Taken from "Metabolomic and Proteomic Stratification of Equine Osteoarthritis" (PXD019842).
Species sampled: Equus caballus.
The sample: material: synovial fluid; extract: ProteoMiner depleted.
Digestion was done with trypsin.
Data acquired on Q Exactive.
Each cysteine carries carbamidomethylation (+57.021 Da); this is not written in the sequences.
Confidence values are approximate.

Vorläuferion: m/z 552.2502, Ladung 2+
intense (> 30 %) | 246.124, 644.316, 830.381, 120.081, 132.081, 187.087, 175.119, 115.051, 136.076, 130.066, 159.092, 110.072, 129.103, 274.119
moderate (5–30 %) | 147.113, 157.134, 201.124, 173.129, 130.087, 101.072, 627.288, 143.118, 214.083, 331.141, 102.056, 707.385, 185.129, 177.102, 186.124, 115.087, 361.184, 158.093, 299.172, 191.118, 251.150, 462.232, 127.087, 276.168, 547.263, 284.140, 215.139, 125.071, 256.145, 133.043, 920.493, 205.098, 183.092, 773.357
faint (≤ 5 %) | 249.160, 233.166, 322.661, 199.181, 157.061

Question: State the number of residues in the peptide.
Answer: 9 residues long.

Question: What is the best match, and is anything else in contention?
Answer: SWGEPWGER (99%)

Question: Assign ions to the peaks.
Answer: y1 +R 175.12; y3 +GE 361.18; y4 +W 547.26; y5 +P 644.32; y5(2+) 322.66; y6 +E 773.36; y7 +G 830.38; b2 +SW 274.12; b3 +G 331.14; y1-NH3 158.09; y5-NH3 627.29; a2 246.12; immonium E 102.06; immonium W 159.09

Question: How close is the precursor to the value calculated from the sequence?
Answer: From the calculated m/z, 552.2489, an error of +2.4 ppm follows.

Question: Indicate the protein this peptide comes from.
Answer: Cathepsin Z (CTSZ, A0A9L0SA27), residues 261 to 269.

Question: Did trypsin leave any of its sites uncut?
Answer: No missed cleavages.

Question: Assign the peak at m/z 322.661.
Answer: Ion y5(2+) is the peak at m/z 322.661: the last 5 residues (PWGER), charge 2+.